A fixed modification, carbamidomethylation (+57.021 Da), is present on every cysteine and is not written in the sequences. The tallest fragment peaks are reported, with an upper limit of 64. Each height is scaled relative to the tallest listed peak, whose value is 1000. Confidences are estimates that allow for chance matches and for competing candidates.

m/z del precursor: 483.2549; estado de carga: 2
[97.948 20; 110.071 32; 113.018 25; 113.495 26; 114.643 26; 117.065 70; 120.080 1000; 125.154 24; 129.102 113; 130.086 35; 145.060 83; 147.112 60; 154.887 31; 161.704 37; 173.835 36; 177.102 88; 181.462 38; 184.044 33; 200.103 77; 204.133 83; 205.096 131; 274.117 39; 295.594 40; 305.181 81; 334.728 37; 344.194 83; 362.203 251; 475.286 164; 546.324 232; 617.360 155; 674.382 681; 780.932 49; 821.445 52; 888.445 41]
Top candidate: SGFGAALGTGK
ID confidence: near certain
Formula: C42H68N12O14 | Mass error: -2.6 ppm | Bonds covered: 9 of 10
Peaks accounted for: 147.112 y1 +K, 204.133 y2 +G, 305.181 y3 +T, 362.203 y4 +G, 475.286 y5 +L, 546.324 y6 +A, 617.360 y7 +A, 674.382 y8 +G, 821.445 y9 +F, 145.060 b2 +SG, 129.102 y1-H2O, 130.086 y1-NH3, 344.194 y4-H2O, 274.117 b3-H2O, 117.065 a2, 177.102 int(GF-CO), 200.103 int(GAA), 205.096 int(GF), 120.080 immonium F

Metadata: Sample: Flavobacterium johnsoniae UW101. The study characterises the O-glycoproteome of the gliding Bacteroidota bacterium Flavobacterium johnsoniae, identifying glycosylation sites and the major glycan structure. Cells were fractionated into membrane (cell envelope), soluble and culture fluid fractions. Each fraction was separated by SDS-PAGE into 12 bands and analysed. The sample: strain: UW101; extract: SDS-PAGE gel bands, trypsin digest. The peptides come from proteins digested with trypsin. Analysis was carried out on Orbitrap Fusion Lumos.